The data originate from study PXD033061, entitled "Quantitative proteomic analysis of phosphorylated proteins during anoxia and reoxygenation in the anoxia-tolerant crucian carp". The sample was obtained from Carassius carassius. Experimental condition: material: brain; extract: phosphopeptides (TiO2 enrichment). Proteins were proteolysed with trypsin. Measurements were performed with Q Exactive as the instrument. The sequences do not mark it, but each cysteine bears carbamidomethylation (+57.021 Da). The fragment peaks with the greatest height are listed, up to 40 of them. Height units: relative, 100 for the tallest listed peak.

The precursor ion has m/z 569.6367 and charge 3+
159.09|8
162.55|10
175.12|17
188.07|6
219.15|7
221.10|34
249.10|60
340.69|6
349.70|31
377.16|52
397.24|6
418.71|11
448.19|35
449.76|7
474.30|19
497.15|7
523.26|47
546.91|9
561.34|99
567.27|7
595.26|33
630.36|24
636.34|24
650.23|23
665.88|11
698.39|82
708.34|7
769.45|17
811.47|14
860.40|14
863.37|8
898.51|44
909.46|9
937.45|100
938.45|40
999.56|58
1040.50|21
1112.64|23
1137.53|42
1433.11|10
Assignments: y_1 (175.12), y_4 (474.30), y_5 (561.34), y_6 (698.39), y_6++ (349.70), y_7 (811.47), y_8 (898.51), y_8++ (449.76), y_9 (999.56), y_10 (1112.64), y_11++ (630.36), y_12++ (665.88), b_2 (249.10), b_3 (377.16), b_4 (448.19), b_5 (595.26), b_6 (708.34), y_6-H2O++ (340.69), y_7-H2O++ (397.24), a_2 (221.10), a_5 (567.27)
Possible sequences:
- [Gln->pyro-Glu]-QHQAFLTSLHSSVLR, 0.99
Chemical formula: C76H119N23O22 | Error: -1.0 ppm | Bonds covered: 11 of 14 | Residues the ladder does not order: Q1-H2, S12-L14